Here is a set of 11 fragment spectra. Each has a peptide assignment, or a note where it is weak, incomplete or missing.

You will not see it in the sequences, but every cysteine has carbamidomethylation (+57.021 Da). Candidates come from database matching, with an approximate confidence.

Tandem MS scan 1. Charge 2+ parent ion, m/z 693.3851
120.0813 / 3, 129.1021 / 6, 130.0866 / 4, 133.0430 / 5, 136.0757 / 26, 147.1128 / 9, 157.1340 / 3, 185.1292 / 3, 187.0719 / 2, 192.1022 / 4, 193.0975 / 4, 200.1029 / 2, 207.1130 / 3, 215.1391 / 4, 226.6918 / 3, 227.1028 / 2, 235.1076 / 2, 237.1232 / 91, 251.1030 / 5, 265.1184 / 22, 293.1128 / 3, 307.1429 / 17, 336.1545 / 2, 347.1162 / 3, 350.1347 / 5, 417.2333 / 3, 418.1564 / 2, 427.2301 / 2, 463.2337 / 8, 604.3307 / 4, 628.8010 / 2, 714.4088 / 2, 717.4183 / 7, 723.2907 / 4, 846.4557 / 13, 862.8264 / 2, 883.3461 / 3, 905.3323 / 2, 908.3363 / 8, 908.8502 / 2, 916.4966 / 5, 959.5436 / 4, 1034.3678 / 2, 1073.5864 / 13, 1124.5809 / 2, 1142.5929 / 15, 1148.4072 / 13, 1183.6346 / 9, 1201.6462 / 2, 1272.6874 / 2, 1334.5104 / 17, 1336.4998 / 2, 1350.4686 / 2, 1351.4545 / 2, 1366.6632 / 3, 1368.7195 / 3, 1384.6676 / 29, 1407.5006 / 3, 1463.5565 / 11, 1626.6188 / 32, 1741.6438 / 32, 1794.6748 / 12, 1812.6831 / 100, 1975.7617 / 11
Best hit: IAQNLELNETIK (90%)
Bonds covered: 8 of 11
Fragment annotation: 129.1021 -> y1-18, 130.0866 -> y1-17, 147.1128 -> y1, 157.1340 -> a2, 185.1292 -> b2, 427.2301 -> b4, 604.3307 -> y5, 717.4183 -> y6, 846.4557 -> y7, 959.5436 -> y8, 1073.5864 -> y9, 1183.6346 -> y10-18, 1201.6462 -> y10, 1272.6874 -> y11

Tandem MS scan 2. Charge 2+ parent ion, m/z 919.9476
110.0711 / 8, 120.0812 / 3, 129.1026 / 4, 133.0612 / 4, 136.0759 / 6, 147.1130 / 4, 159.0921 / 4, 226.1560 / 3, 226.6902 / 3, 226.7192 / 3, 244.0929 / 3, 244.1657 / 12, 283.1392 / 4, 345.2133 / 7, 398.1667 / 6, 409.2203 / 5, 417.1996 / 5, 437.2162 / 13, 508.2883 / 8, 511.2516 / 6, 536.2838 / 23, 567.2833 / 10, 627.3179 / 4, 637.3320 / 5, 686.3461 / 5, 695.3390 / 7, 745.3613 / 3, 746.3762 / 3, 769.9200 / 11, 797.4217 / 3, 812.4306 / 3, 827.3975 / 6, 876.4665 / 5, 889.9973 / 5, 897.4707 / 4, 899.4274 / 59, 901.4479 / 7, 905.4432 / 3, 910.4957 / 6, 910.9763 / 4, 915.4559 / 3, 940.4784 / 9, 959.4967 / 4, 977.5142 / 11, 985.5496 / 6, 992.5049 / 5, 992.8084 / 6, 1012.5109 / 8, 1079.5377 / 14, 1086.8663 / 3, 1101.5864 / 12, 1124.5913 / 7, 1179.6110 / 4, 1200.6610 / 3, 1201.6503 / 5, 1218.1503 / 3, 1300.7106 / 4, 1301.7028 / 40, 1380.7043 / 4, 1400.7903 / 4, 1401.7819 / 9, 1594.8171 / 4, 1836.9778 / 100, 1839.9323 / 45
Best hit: AEAQQVEALPGPSLDQW (25%) / none of these (75%)
Fragment annotation: 159.0921 -> immonium W, 627.3179 -> b6, 745.3613 -> y6, 827.3975 -> b8, 899.4274 -> y8, 940.4784 -> b9, 1012.5109 -> y9

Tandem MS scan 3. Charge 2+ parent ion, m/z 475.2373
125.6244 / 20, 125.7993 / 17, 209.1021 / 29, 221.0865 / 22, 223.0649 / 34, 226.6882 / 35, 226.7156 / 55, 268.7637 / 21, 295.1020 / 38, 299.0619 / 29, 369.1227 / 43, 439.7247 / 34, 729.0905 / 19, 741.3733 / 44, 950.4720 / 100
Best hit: no peptide assigned

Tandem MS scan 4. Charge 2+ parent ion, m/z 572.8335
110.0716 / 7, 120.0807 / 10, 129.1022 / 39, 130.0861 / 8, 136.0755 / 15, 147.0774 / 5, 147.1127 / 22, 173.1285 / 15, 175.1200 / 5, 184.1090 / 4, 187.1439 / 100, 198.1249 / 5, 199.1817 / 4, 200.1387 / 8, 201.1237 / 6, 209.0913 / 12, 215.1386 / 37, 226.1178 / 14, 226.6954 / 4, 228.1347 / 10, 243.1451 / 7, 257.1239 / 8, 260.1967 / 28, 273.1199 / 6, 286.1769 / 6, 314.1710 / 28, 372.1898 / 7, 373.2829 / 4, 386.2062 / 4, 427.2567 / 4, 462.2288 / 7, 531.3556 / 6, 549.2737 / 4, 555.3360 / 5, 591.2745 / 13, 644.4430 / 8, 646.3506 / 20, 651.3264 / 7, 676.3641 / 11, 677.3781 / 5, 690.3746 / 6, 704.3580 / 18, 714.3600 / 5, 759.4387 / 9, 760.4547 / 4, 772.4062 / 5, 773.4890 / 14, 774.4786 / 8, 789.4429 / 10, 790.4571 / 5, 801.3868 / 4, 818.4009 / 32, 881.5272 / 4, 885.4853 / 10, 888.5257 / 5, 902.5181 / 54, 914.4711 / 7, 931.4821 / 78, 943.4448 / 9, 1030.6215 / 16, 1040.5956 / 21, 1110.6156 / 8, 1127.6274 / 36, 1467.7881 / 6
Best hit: NKEELSAILK (99%)
Bonds covered: 8 of 9
Fragment annotation: 129.1022 -> y1-18, 130.0861 -> y1-17, 147.1127 -> y1, 226.1178 -> b2-17, 243.1451 -> b2, 260.1967 -> y2, 372.1898 -> b3, 373.2829 -> y3, 531.3556 -> y5, 644.4430 -> y6, 773.4890 -> y7, 885.4853 -> b8, 902.5181 -> y8, 1030.6215 -> y9

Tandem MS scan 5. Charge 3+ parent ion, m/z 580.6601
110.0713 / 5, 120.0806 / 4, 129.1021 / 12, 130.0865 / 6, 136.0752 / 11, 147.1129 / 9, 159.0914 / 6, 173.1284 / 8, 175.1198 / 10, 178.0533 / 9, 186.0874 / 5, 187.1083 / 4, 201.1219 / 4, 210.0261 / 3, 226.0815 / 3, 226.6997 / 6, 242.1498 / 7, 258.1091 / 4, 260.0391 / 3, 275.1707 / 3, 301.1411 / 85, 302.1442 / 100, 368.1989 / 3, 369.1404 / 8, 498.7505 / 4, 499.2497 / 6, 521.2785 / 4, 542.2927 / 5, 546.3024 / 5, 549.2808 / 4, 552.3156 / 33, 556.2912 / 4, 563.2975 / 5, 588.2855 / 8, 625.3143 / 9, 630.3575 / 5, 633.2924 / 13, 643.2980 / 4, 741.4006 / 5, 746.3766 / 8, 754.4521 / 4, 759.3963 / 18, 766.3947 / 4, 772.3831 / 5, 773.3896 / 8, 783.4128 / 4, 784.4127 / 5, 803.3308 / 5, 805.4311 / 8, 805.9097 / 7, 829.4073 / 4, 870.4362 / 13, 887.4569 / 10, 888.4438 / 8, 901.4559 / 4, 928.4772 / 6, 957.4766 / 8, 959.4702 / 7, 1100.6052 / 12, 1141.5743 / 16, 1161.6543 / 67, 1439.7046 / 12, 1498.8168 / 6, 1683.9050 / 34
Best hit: IQKPLSSVQENIQQK (90%)
Bonds covered: 7 of 14
Fragment annotation: 129.1021 -> y1-18, 130.0865 -> y1-17, 147.1129 -> y1, 242.1498 -> b2, 275.1707 -> y2, 630.3575 -> y5, 754.4521 -> b7, 759.3963 -> y6, 805.4311 -> y14-17^2, 870.4362 -> y7-17, 887.4569 -> y7, 1498.8168 -> y13

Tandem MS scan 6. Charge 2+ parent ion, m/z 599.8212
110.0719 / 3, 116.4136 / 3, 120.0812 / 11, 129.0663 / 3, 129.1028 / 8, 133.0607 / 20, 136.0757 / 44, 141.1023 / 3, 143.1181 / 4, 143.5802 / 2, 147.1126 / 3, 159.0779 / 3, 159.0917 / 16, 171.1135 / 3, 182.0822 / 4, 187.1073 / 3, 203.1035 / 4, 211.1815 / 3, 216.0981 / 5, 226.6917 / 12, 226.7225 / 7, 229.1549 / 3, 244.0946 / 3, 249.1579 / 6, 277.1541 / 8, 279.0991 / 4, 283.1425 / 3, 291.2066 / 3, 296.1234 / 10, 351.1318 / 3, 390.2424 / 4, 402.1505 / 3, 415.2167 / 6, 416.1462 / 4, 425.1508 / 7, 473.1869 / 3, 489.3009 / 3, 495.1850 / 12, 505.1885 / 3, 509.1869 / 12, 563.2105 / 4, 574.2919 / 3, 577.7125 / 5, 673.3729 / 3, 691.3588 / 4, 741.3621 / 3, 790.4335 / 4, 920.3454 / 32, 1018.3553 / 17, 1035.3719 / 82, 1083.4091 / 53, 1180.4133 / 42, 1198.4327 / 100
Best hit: LYLVSDVLYN (85%) / none of these (15%)
Bonds covered: 7 of 9
Fragment annotation: 133.0607 -> y1, 136.0757 -> immonium Y, 249.1579 -> a2, 277.1541 -> b2, 279.0991 -> y2-17, 296.1234 -> y2, 390.2424 -> b3, 489.3009 -> b4, 691.3588 -> b6, 790.4335 -> b7

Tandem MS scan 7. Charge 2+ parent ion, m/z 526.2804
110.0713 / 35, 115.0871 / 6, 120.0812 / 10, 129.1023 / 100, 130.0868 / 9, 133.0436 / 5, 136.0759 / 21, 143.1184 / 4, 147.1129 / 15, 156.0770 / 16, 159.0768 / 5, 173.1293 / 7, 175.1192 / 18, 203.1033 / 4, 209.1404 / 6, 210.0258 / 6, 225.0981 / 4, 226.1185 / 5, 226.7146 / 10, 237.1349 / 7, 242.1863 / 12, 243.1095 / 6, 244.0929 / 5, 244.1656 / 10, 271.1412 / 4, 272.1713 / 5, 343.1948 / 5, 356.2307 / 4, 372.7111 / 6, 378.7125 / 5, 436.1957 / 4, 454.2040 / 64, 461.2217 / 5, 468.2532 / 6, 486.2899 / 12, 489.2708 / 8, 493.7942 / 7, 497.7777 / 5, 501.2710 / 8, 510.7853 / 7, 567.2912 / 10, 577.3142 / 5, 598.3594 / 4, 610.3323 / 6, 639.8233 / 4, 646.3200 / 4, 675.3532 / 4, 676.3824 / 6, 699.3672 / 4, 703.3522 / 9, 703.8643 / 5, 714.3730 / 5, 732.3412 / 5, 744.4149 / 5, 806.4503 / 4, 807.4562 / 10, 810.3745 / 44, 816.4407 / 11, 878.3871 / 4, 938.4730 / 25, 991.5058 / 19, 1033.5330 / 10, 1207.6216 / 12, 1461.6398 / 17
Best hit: LKNEIPNSH (99%)
Bonds covered: 7 of 8
Fragment annotation: 110.0713 -> immonium H, 156.0770 -> y1, 225.0981 -> y2-18, 242.1863 -> b2, 243.1095 -> y2, 356.2307 -> b3, 436.1957 -> y4-18, 454.2040 -> y4, 461.2217 -> y8-17^2, 468.2532 -> b4-17, 567.2912 -> y5, 598.3594 -> b5, 810.3745 -> y7, 938.4730 -> y8

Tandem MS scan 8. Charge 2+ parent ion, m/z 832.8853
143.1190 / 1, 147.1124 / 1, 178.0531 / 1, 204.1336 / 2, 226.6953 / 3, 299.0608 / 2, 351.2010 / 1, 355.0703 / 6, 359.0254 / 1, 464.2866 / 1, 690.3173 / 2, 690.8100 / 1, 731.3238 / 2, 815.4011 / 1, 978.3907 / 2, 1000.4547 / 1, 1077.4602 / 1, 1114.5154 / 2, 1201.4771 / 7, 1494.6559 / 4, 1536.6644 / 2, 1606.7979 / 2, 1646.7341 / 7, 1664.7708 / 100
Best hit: AVDQHNAEAQDIFGK plus a sodium ion in place of a proton (+21.982 Da), site not determined (90%)
Fragment annotation: 143.1190 -> a2, 147.1124 -> y1, 204.1336 -> y2, 351.2010 -> y3, 464.2866 -> y4, 690.3173 -> y12^2, 731.3238 -> b13^2, 1000.4547 -> y9, 1114.5154 -> y10, 1201.4771 -> b11, 1494.6559 -> y13

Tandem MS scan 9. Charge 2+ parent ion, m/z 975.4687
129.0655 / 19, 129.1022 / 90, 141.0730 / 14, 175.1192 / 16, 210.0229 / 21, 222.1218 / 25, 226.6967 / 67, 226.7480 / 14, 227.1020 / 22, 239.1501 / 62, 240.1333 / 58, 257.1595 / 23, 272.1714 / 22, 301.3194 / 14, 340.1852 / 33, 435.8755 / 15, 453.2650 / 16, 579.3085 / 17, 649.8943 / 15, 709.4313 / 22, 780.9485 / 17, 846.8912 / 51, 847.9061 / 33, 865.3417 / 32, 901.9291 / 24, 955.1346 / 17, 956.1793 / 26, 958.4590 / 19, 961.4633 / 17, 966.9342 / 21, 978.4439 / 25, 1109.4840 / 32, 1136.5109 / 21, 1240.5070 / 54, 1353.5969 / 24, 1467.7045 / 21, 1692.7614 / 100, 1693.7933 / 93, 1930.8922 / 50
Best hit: KQPELLMMLNCSENNK via the M+1 peak (90%)
Bonds covered: 7 of 15
Fragment annotation: 129.1022 -> y1-18, 227.1020 -> int PE, 239.1501 -> b2-18, 240.1333 -> b2-17, 257.1595 -> b2, 340.1852 -> int PEL, 579.3085 -> b5-17, 709.4313 -> b6, 846.8912 -> y14^2, 865.3417 -> y7, 901.9291 -> b15^2, 978.4439 -> y8, 1109.4840 -> y9, 1240.5070 -> y10, 1353.5969 -> y11, 1692.7614 -> y14

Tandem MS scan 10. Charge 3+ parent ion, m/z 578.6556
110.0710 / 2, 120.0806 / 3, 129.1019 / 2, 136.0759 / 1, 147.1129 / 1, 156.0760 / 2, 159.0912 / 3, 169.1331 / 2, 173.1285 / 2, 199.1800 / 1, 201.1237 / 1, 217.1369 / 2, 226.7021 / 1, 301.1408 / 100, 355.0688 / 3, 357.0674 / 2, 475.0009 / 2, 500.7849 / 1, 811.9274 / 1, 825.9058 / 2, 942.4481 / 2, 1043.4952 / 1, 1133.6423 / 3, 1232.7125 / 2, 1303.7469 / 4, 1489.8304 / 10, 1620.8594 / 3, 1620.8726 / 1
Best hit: IMWAVHN[Deamidated]GTRPPLIK (75%) / none of these (25%)
Fragment annotation: 110.0710 -> immonium H, 129.1019 -> y1-18, 147.1129 -> y1, 159.0912 -> immonium W, 217.1369 -> a2, 1133.6423 -> y10, 1232.7125 -> y11, 1303.7469 -> y12, 1489.8304 -> y13, 1620.8726 -> y14

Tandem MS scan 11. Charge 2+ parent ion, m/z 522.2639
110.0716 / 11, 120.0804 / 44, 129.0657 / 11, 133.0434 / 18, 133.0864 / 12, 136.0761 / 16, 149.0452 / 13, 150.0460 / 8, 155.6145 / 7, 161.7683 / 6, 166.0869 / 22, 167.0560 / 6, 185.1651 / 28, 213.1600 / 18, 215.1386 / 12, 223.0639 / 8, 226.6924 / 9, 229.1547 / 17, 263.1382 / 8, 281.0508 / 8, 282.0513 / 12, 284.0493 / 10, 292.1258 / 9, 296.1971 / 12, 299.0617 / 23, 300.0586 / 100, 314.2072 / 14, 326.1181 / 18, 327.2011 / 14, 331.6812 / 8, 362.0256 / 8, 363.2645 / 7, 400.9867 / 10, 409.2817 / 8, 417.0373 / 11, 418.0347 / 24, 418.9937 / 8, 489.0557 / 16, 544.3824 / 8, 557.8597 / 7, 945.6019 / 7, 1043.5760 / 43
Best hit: VITLYQCF (98%)
Bonds covered: 4 of 7
Fragment annotation: 120.0804 -> immonium F, 133.0434 -> immonium C(cam), 136.0761 -> immonium Y, 166.0869 -> y1, 185.1651 -> a2, 213.1600 -> b2, 296.1971 -> b3-18, 314.2072 -> b3, 326.1181 -> y2, 409.2817 -> b4-18

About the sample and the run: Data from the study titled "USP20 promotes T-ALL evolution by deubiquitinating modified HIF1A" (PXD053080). The sample comes from Homo sapiens. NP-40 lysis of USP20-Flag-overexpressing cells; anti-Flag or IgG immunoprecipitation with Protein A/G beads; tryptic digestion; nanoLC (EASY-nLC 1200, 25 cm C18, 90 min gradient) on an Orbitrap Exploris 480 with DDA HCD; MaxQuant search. The digestion used trypsin. MS instrument: Orbitrap Exploris 480. Note that fragments of known charge are reported as if singly charged.